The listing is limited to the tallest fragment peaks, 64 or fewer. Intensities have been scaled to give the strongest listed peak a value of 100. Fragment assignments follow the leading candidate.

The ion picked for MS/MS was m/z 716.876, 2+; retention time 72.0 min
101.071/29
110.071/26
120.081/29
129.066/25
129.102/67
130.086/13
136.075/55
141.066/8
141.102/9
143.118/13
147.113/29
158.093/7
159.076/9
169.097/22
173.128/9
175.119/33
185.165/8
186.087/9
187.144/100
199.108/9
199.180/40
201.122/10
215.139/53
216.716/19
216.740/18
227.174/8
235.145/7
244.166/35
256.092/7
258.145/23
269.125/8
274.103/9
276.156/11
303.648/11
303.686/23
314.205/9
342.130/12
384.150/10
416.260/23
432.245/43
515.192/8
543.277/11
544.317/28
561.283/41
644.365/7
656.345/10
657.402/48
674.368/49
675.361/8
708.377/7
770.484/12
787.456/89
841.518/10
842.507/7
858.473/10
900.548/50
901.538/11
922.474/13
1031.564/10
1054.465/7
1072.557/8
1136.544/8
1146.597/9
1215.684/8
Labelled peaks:
m/z 101.071: a2
m/z 129.066: b2
m/z 129.102: y1-H2O
m/z 130.086: y1-NH3
m/z 147.113: y1
m/z 158.093: a3
m/z 186.087: b3
m/z 256.092: internal GTD-H2O
m/z 258.145: y2-H2O
m/z 269.125: b4-H2O
m/z 274.103: internal GTD
m/z 276.156: y2
m/z 384.150: b5-H2O
m/z 432.245: y4
m/z 515.192: b6-H2O
m/z 543.277: y5-H2O
m/z 561.283: y5
m/z 674.368: y6
m/z 787.456: y7
m/z 900.548: y8
m/z 1146.597: y10
Likeliest peptide: GAGTDMIIIEGVEK
Reliability: probable
Close rivals: none found
Chemical formula: C61H105N15O22S; Calculated mass: 1431.7279 Da; Share of listed intensity explained: 40%; Bond coverage: 10 of 13; Protein's organism: Streptococcus mutans; Measured neutral mass: 1431.737 Da

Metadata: The material is from Streptococcus mutans serotype C. Sample details: material: cytoplasmic membrane; medium: Terleckyj defined medium; genotype: wild type. The digesting enzyme was trypsin. The data come from Q Exactive HF.